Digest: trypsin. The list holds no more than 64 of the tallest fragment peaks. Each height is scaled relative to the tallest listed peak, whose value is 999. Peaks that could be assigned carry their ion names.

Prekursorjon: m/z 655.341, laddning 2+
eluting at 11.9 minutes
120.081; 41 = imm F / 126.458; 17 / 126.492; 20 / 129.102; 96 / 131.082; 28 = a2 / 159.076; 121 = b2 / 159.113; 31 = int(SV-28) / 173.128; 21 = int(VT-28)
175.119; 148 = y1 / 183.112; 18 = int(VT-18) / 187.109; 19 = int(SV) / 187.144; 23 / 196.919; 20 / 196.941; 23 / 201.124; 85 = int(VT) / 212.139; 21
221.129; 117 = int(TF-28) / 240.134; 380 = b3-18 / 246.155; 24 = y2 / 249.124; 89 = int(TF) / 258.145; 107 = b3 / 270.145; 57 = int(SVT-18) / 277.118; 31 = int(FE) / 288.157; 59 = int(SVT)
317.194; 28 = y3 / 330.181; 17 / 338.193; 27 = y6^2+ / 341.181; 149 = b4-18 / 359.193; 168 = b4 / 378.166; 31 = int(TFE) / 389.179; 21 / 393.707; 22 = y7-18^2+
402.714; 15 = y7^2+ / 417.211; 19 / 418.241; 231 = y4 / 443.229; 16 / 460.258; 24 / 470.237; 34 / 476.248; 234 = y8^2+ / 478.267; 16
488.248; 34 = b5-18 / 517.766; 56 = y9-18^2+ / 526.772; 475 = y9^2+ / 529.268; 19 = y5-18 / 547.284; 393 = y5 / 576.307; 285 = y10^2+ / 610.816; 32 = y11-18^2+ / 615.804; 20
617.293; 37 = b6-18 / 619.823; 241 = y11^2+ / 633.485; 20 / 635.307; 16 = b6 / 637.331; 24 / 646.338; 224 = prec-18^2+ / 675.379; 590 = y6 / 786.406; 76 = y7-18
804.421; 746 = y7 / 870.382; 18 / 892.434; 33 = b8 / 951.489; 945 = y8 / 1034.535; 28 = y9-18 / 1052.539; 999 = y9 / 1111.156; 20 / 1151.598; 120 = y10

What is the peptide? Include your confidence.
ASVTFEKETAAR
Reliability: 0.99

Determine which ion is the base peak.
The signal at m/z 1052.539 corresponds to y9, namely the last 9 residues (TFEKETAAR), charge 1+.

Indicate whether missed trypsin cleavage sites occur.
The missed-cleavage count is 1, with no cut after K7.

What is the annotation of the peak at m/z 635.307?
m/z: 635.307 | Ion: b6 | Description: the first 6 residues (ASVTFE), charge 1+

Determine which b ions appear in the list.
b2, b3, b4, b6 and b8.